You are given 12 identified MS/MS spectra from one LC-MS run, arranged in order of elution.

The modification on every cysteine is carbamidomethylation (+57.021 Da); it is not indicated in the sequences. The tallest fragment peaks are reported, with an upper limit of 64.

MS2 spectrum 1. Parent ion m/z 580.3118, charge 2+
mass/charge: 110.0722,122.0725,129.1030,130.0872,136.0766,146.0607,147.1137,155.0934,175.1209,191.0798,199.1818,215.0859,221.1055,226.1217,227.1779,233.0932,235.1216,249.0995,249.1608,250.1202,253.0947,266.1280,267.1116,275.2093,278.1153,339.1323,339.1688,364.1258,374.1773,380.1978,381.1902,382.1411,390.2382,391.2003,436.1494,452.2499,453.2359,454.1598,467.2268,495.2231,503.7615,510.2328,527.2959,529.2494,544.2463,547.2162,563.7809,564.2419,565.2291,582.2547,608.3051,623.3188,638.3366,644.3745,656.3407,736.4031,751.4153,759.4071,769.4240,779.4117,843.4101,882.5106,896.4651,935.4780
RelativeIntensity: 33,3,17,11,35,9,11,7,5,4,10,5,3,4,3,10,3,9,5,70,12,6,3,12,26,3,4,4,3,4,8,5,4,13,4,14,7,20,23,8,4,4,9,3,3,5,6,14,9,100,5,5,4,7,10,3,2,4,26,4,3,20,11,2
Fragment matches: y1 +K at 147.1137; y2 +K at 275.2093; y3 +D at 390.2382; y4 +H at 527.2959; y5 +E at 656.3407; y6 +I at 769.4240; y7 +I at 882.5106; b2 +NY at 278.1153; b3 +I at 391.2003; y1-H2O at 129.1030; y1-NH3 at 130.0872; y6-H2O at 751.4153; b3-NH3 at 374.1773; a2 at 250.1202; internal II-CO at 199.1818; internal II at 227.1779; internal EH-H2O at 249.0995; internal HD at 253.0947; internal EH at 267.1116; internal EHD-H2O at 364.1258; internal IEH at 380.1978; internal HDK at 381.1902; internal EHD at 382.1411; internal IEHD at 495.2231; internal EHDK at 510.2328; imm H at 110.0722; imm Y at 136.0766
Best hit: NYIIEHDKK - 99%
Share of listed intensity explained: 53%; Source protein: Acylglycerol lipase (CAALFM_C109980CA, A0A1D8PEQ8); Protein positions: 199-207

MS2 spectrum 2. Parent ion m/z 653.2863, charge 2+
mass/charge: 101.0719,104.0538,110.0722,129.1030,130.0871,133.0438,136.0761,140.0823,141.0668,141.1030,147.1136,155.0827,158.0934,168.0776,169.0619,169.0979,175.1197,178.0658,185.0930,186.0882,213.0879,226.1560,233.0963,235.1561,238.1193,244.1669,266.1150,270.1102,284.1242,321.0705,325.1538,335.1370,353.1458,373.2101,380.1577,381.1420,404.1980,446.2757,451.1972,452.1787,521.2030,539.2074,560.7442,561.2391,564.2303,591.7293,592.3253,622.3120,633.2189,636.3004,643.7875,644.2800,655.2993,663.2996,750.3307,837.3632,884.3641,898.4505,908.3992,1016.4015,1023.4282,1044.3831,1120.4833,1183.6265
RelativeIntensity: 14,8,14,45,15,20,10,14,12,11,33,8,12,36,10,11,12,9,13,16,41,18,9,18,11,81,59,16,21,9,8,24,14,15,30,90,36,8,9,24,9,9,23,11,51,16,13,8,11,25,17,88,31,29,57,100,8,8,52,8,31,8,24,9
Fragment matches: y1 +K at 147.1136; y2 +P at 244.1669; y3 +C at 404.1980; y4 +C at 564.2303; y5 +V at 663.2996; y6 +S at 750.3307; y7 +S at 837.3632; y8 +A at 908.3992; y9 +D at 1023.4282; y10 +P at 1120.4833; y10++ at 560.7442; b2 +QG at 186.0882; y1-H2O at 129.1030; y1-NH3 at 130.0871; y2-H2O at 226.1560; b2-H2O at 168.0776; b2-NH3 at 169.0619; b3-NH3 at 266.1150; b4-H2O at 380.1577; b4-NH3 at 381.1420; b5-H2O at 451.1972; b5-NH3 at 452.1787; b6-NH3 at 539.2074; b9-H2O at 884.3641; b10-H2O at 1044.3831; a1 at 101.0719; a2 at 158.0934; prec-H2O++ at 644.2800; internal GP at 155.0827; internal PD-CO at 185.0930; internal PD at 213.0879; internal GPD at 270.1102; internal PDA at 284.1242; internal CC at 321.0705; imm C(cam) at 133.0438
Best hit: QGPDASSVCCPK - 99%
Share of listed intensity explained: 75%; Source protein: Cx9C motif-containing protein 4, mitochondrial (CAALFM_C205480CA, A0A1D8PHE3); Protein positions: 47-58

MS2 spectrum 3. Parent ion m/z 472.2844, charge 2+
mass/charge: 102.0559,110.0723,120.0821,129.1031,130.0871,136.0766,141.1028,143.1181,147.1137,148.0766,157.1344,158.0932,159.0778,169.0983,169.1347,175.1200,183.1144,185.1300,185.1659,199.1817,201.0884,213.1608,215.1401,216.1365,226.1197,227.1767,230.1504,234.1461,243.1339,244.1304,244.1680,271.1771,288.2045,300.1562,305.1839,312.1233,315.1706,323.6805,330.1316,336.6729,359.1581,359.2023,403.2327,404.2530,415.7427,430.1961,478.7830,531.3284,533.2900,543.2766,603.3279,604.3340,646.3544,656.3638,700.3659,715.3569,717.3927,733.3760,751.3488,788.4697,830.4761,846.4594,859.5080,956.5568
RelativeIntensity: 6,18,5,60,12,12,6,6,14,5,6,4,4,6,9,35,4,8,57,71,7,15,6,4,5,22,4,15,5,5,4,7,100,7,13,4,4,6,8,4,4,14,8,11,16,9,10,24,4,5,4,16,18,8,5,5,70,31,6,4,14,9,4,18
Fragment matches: y1 +R at 175.1200; y2 +I at 288.2045; y3 +D at 403.2327; y4 +K at 531.3284; y5 +D at 646.3544; y5++ at 323.6805; y6 +A at 717.3927; y6++ at 359.2023; y7 +L at 830.4761; y7++ at 415.7427; b2 +LL at 227.1767; b6 at 656.3638; y1-NH3 at 158.0932; y2-NH3 at 271.1771; y5-NH3++ at 315.1706; y6-NH3 at 700.3659; a2 at 199.1817; internal LA-CO at 157.1344; internal LA at 185.1300; internal DK-CO at 216.1365; internal DK at 244.1304; internal LAD at 300.1562; internal DKD at 359.1581; internal ADKD at 430.1961
Best hit: LLADKDIR - 99%
Share of listed intensity explained: 51%; Source protein: Uncharacterized protein (CAALFM_C400230WA, A0A1D8PKZ4); Protein positions: 158-165

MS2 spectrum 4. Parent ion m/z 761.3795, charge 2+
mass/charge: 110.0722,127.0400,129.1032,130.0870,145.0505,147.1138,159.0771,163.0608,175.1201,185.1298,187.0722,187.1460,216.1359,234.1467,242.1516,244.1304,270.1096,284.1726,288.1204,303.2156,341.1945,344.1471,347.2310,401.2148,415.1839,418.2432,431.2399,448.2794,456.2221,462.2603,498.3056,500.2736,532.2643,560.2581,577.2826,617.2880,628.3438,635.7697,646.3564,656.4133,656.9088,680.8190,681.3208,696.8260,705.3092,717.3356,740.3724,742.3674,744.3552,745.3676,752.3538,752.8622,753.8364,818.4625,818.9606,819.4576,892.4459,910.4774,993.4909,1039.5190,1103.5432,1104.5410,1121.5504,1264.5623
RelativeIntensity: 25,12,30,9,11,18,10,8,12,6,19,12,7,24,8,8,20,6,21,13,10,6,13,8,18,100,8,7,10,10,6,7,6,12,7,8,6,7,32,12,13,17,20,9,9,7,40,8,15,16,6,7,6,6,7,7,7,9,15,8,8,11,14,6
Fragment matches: y1 +K at 147.1138; y2 +S at 234.1467; y3 +L at 347.2310; y4 +T at 448.2794; y8 at 892.4459; y9 +T at 993.4909; y10 +Q at 1121.5504; b2 +GE at 187.0722; b3 +T at 288.1204; y1-H2O at 129.1032; y1-NH3 at 130.0870; y2-H2O at 216.1359; y10-H2O at 1103.5432; b3-H2O at 270.1096; a2 at 159.0771; prec-NH3++ at 752.8622; y10-H2O M+1 at 1104.5410
Best hit: GETIQTENNSTLSK - 99%
Share of listed intensity explained: 29%; Source protein: Uncharacterized protein (CAALFM_C406240WA, Q5A1A5); Protein positions: 210-223

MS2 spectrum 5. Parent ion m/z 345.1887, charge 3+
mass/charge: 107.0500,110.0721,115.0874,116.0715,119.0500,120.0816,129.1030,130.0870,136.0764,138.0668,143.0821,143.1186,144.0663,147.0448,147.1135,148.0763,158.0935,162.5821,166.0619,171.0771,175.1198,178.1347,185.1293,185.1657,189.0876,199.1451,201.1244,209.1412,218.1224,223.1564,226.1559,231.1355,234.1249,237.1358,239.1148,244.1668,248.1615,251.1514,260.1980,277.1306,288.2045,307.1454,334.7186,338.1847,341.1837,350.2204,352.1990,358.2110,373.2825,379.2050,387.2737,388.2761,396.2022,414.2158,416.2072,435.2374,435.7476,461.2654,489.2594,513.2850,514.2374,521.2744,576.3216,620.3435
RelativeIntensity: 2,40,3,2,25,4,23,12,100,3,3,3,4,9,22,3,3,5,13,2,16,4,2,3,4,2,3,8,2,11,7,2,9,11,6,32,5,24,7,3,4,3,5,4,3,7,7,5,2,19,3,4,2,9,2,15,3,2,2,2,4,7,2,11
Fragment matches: y1 +K at 147.1135; y2 +P at 244.1668; y3 +N at 358.2110; y4 +Y at 521.2744; y5 +V at 620.3435; y6++ +H at 379.2050; y7++ +L at 435.7476; b3 +YLH at 414.2158; b4 +V at 513.2850; y1-H2O at 129.1030; y1-NH3 at 130.0870; y2-H2O at 226.1559; y3-NH3 at 341.1837; b3-H2O at 396.2022; internal HV-CO at 209.1412; internal LH-CO at 223.1564; internal HV at 237.1358; internal LH at 251.1514; internal LHV at 350.2204; imm H at 110.0721; imm Y at 136.0764
Best hit: YLHVYNPK - 99%
Share of listed intensity explained: 63%; Source protein: Transmembrane 9 superfamily member (EMP70, Q5AF62); Protein positions: 259-266

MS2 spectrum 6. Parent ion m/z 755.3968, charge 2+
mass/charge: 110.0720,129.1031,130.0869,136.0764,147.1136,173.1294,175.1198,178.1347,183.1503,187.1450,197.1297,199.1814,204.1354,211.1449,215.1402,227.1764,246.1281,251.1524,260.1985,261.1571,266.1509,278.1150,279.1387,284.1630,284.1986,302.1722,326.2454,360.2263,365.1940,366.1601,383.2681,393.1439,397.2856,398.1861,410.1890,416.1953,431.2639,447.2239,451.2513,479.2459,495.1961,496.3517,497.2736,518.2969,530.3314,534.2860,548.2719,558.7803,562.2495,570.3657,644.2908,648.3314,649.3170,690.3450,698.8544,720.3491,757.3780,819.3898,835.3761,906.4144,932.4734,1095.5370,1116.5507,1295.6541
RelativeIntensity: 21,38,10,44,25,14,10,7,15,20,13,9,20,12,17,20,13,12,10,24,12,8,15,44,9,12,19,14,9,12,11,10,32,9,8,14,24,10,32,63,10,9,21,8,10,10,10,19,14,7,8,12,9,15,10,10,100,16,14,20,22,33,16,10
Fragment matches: y1 +K at 147.1136; y2 +G at 204.1354; y4 +QD at 447.2239; y5 +D at 562.2495; y6 +K at 690.3450; y7 +E at 819.3898; y8 +L at 932.4734; y9 +Y at 1095.5370; y9++ at 548.2719; y11 +SI at 1295.6541; y11++ at 648.3314; y12++ +T at 698.8544; b2 +IT at 215.1402; b3 +S at 302.1722; y1-H2O at 129.1031; y1-NH3 at 130.0869; b2-H2O at 197.1297; b3-H2O at 284.1630; a2 at 187.1450; imm Y at 136.0764
Best hit: ITSIYLEKDQDGK - 99%
Share of listed intensity explained: 35%; Source protein: Polyadenylate-binding protein, cytoplasmic and nuclear (PAB1, Q5AI15); Protein positions: 259-271
Another precursor seems to contribute: YNDPLADADACKR, 2+, precursor 754.85. Ions: y1 at 175.1198; b2 at 278.1150; b3 at 393.1439; y4 at 534.2860; y6 at 720.3491; y7 at 835.3761; y8 at 906.4144; y10 at 1116.5507

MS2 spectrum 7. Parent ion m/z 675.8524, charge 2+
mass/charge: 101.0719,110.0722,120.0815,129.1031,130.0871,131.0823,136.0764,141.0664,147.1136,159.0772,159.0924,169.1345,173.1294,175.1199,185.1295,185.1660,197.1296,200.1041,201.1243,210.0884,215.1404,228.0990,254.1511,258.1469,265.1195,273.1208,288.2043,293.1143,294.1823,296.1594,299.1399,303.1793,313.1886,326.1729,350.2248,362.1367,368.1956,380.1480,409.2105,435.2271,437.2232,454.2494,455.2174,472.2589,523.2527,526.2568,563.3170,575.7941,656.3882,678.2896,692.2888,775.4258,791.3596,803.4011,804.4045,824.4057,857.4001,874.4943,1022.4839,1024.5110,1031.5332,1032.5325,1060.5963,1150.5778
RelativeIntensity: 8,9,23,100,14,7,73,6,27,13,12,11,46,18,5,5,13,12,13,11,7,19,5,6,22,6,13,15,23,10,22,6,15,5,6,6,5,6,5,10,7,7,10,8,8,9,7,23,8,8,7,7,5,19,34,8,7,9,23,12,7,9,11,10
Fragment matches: y1 +K at 147.1136; y2 +F at 294.1823; y3 +D at 409.2105; y4 +N at 523.2527; y9 at 1022.4839; y10 +K at 1150.5778; y10++ at 575.7941; b2 +SI at 201.1243; y1-H2O at 129.1031; y1-NH3 at 130.0871; a2 at 173.1294; internal VVN at 313.1886; imm F at 120.0815
Best hit: SIKGEDVVNDFK - 99%
Share of listed intensity explained: 37%; Source protein: Snl1p (SNL1, Q59NB3); Protein positions: 49-60

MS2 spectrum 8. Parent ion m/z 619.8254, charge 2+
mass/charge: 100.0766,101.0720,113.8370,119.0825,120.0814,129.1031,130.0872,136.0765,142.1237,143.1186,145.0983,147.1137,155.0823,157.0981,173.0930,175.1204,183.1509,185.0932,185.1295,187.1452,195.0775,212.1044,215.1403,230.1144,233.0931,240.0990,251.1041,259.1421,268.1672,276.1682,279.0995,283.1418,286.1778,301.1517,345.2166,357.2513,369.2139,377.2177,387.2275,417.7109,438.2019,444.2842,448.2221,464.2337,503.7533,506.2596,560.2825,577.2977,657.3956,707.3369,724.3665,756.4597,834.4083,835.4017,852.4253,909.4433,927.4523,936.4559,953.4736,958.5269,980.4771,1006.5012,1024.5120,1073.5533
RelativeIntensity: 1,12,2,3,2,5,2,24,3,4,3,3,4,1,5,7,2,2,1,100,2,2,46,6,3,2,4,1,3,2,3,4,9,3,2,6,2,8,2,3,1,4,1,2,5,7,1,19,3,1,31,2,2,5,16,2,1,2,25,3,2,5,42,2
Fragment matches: y1 +R at 175.1204; y2 +T at 276.1682; y3 +T at 377.2177; y4 +E at 506.2596; y5 +A at 577.2977; y6 +F at 724.3665; y7 +Q at 852.4253; y8 +T at 953.4736; y9 +A at 1024.5120; b2 +TL at 215.1403; b3 +A at 286.1778; b4 +T at 387.2275; y2-NH3 at 259.1421; y6-NH3 at 707.3369; y7-H2O at 834.4083; y7-NH3 at 835.4017; y7-H2O++ at 417.7109; y8-NH3 at 936.4559; y9-H2O at 1006.5012; y9-H2O++ at 503.7533; b3-H2O at 268.1672; b4-H2O at 369.2139; a2 at 187.1452; internal AT-CO at 145.0983; internal AT-H2O at 155.0823; internal AT at 173.0930; internal LA at 185.1295; internal TQ-H2O at 212.1044; internal TQ at 230.1144; internal ATQ-H2O at 283.1418; internal ATQ at 301.1517; internal ATQF at 448.2221; imm Q at 101.0720; imm F at 120.0814
Best hit: TLATQFAETTR - 99%
Share of listed intensity explained: 80%; Source protein: Complex 1 LYR protein domain-containing protein (CAALFM_C100700WA, Q5ABD5); Protein positions: 2-12
Another precursor seems to contribute: YDDSVNVSPLK, 2+, precursor 618.81. Ions: y1 at 147.1137; b2 at 279.0995; y3 at 357.2513; y4 at 444.2842; y6 at 657.3956; y9 at 958.5269; y10 at 1073.5533

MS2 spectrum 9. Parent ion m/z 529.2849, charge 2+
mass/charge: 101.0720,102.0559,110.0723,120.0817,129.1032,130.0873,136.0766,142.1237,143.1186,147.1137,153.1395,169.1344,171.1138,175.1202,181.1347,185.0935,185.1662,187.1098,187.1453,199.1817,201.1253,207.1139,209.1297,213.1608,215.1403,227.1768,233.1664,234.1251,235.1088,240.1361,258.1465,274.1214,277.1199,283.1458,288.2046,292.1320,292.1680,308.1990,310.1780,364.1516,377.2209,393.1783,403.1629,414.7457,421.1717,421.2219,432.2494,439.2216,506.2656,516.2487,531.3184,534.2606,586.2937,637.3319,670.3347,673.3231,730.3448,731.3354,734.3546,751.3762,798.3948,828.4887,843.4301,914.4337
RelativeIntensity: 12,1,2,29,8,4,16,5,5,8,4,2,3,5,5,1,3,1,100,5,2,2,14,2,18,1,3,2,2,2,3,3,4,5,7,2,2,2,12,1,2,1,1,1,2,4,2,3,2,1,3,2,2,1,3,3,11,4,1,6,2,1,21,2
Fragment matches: y1 +K at 147.1137; y2 +Y at 310.1780; y3 +E at 439.2216; y4 +F at 586.2937; y5 +S at 673.3231; y6 +G at 730.3448; y7 +L at 843.4301; b2 +TI at 215.1403; y1-H2O at 129.1032; y1-NH3 at 130.0873; y2-H2O at 292.1680; a2 at 187.1453; internal LG-CO at 143.1186; internal LG at 171.1138; internal IL-CO at 199.1817; internal SF-CO at 207.1139; internal IL at 227.1768; internal SF at 235.1088; internal LGS-H2O at 240.1361; internal LGS at 258.1465; internal GSF-H2O at 274.1214; internal FE at 277.1199; internal GSF at 292.1320; internal SFE at 364.1516; internal GSFE at 421.1717; imm E at 102.0559; imm F at 120.0817; imm Y at 136.0766
Best hit: TILGSFEYK - 99%
Share of listed intensity explained: 70%; Source protein: Small ribosomal subunit protein uS5m (CAALFM_C110470WA, A0A1D8PEV9); Protein positions: 245-253

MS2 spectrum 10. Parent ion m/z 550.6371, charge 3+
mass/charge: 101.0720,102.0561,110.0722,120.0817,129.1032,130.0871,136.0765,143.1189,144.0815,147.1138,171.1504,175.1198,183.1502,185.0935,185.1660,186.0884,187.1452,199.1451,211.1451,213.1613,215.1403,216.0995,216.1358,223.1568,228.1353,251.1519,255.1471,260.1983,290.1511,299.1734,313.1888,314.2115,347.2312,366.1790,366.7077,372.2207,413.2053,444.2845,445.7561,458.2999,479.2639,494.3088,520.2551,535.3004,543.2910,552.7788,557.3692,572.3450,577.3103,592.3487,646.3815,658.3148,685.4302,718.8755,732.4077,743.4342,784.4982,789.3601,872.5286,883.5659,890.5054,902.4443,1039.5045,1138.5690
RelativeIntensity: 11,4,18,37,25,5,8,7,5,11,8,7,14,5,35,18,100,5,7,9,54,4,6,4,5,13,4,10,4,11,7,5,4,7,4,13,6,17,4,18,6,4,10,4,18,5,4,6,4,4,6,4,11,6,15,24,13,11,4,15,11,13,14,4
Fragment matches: y2 +KL at 260.1983; y3 +S at 347.2312; y4 +P at 444.2845; y5 +I at 557.3692; b2 +LH at 251.1519; b3 +D at 366.1790; b4 +L at 479.2639; b5 +L at 592.3487; a2 at 223.1568; imm H at 110.0722
Best hit: LHDLLGDNTNIPSKL - 90%
Share of listed intensity explained: 11%; Source protein: AB hydrolase-1 domain-containing protein (CAALFM_C208390WA, Q59K70); Protein positions: 383-397
Another precursor seems to contribute: TLVVLNPLTK, 2+, precursor 549.35. Ions: y1 at 147.1138; b2 at 215.1403; b3 at 314.2115; y4 at 458.2999; y5 at 572.3450; y6 at 685.4302; y7 at 784.4982; y8 at 883.5659

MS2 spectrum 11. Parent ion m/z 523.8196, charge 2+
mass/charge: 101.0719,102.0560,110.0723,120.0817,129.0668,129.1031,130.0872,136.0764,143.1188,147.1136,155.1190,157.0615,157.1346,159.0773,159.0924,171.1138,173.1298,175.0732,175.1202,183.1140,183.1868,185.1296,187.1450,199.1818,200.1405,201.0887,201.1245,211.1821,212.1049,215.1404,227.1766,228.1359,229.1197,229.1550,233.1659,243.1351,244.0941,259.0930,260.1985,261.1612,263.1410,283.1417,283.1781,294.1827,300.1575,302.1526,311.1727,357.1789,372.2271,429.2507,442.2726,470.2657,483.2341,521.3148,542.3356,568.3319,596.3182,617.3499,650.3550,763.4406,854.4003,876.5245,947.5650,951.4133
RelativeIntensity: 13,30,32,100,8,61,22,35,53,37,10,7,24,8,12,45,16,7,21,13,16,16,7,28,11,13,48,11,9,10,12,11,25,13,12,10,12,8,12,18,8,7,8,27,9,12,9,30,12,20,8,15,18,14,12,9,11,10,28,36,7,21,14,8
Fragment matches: y1 +K at 147.1136; y2 +F at 294.1827; y4 +NI at 521.3148; y4++ at 261.1612; y5 +E at 650.3550; y6 +I at 763.4406; y7 +I at 876.5245; y8 +A at 947.5650; b2 +VA at 171.1138; y1-H2O at 129.1031; y1-NH3 at 130.0872; a2 at 143.1188; internal IEN at 357.1789; internal IIEN at 470.2657; imm E at 102.0560; imm F at 120.0817
Best hit: VAIIENIFK - 99%
Share of listed intensity explained: 46%; Source protein: Lysophospholipase NTE1 (NTE1, Q5A368); Protein positions: 482-490
Another precursor seems to contribute: DRPNLEEVVEELK, 3+, precursor 523.94. Ions: y2 at 260.1985; b4 at 483.2341; b5 at 596.3182; y5 at 617.3499; b7 at 854.4003

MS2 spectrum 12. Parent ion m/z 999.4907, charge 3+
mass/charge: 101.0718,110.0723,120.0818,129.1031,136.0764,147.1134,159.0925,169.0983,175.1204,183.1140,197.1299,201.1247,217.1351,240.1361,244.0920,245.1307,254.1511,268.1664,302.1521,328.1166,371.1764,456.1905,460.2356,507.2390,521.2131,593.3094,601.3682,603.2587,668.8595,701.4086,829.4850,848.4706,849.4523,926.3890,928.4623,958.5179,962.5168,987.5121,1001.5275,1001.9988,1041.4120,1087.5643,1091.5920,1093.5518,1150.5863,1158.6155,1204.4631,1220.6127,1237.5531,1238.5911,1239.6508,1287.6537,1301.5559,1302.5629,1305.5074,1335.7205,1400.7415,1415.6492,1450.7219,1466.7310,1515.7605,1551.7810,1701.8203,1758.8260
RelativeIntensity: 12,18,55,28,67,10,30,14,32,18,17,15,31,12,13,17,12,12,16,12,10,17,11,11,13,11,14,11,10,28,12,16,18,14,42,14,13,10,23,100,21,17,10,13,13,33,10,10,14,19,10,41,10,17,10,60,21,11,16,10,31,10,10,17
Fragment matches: y1 +K at 147.1134; y6 at 701.4086; y7 +F at 848.4706; y10 +GSV at 1091.5920; y12 +PF at 1335.7205; b9 at 926.3890; b10 +D at 1041.4120; b10++ at 521.2131; b11 +Y at 1204.4631; b12 +T at 1305.5074; y1-H2O at 129.1031; y2-NH3 at 201.1247; y23-NH3++ at 1220.6127; internal PFG at 302.1521; internal PLC at 371.1764; imm H at 110.0723; imm F at 120.0818; imm Y at 136.0764
Best hit: EGHTDSDLADYTGVTVPFGSVFPLCLAK - 90%
Share of listed intensity explained: 32%; Source protein: Major facilitator superfamily (MFS) profile domain-containing protein (CAALFM_C106980CA, A0A1D8PDZ8); Protein positions: 445-472

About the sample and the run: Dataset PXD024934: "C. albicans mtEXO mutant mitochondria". Taxon: Candida albicans. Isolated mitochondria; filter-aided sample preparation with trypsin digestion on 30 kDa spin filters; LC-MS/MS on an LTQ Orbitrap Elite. Recorded for this sample: material: isolated mitochondria; extract: FASP trypsin digest. Digestion enzyme: trypsin. Instrument: LTQ Orbitrap Elite; fragmentation: HCD.